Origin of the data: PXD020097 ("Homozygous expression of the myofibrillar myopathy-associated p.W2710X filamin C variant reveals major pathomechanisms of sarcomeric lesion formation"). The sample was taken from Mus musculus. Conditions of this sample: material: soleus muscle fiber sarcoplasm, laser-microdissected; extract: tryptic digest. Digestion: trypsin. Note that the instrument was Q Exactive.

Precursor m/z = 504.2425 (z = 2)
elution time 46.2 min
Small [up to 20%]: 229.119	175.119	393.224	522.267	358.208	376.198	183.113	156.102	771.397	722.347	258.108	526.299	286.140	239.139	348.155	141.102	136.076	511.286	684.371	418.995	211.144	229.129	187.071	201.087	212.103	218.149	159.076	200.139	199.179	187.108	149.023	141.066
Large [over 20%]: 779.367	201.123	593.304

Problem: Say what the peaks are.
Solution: 175.119 y1 +R, 393.224 y3 +FA, 522.267 y4 +E, 593.304 y5 +A, 722.347 y6 +E, 779.367 y7 +G, 229.119 b2 +DL, 286.140 b3 +G, 229.129 y2-17, 376.198 y3-17, 201.123 a2, 159.076 GE-28 internal, 187.071 GE internal, 201.087 EA internal, 258.108 GEA internal, 348.155 AEF internal

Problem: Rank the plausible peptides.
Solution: DLGEAEFAR (99%)